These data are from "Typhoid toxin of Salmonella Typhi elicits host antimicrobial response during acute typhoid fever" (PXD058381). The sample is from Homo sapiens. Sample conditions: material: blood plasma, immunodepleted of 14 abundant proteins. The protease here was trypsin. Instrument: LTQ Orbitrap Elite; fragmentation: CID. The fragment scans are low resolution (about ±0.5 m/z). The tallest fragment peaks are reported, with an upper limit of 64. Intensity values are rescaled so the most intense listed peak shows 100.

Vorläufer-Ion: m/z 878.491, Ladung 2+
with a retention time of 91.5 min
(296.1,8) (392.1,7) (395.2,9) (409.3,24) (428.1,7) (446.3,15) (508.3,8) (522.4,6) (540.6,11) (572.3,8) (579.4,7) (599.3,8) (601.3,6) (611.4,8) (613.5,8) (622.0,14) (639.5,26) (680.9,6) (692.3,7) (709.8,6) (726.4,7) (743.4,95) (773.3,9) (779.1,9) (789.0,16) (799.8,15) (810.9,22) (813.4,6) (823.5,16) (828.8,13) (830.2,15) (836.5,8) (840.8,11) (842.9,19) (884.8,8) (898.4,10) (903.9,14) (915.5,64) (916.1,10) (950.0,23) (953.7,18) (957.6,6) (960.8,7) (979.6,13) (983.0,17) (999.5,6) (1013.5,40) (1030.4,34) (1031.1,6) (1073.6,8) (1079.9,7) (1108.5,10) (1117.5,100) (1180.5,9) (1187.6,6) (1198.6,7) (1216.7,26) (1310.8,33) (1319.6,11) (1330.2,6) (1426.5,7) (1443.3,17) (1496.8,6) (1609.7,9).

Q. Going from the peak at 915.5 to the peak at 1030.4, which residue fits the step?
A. A gap of 114.9 fits aspartate (D), residue mass 115.0.

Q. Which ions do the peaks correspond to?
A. 446.3: y_4, 743.4: y_7, 915.5: y_9, 1030.4: y_10, 1117.5: y_11, 1216.7: y_12, 540.6: b_5, 639.5: b_6, 1013.5: b_10, 1310.8: b_13, 1496.8: b_15, 1609.7: b_16, 428.1: y_4-H2O, 1198.6: y_12-H2O, 296.1: b_3-H2O, 409.3: b_4-H2O, 522.4: b_5-H2O, 823.5: b_8-H2O, 611.4: a_6, 898.4: b_9 or y_9-NH3

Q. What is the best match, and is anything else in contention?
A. SLIILVSDGDPTVGELK 0.99

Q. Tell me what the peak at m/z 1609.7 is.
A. The peak at m/z 1609.7 belongs to b_16, i.e. the first 16 residues (SLIILVSDGDPTVGEL), charge 1+.